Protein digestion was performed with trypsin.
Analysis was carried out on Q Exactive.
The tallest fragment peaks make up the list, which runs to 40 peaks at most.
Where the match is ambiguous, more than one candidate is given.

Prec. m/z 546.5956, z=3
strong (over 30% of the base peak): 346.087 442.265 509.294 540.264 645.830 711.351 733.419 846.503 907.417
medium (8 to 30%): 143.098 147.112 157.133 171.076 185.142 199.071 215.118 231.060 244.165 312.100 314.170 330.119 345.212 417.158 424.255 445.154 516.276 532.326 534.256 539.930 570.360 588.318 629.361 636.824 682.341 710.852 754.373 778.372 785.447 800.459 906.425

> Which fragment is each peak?
147.112 (y1), 345.212 (y3), 442.265 (y4), 570.360 (y5), 733.419 (y6), 846.503 (y7), 588.318 (y10²⁺), 645.830 (y11²⁺), 711.351 (y12²⁺), 424.255 (y4-H2O), 636.824 (y11-H2O²⁺), 199.071 (b2-H2O), 231.060 (DD internal), 346.087 (DDD internal), 445.154 (DDDV internal)

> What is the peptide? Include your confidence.
1) ESMDDDVLYKPPTK - confident, 99%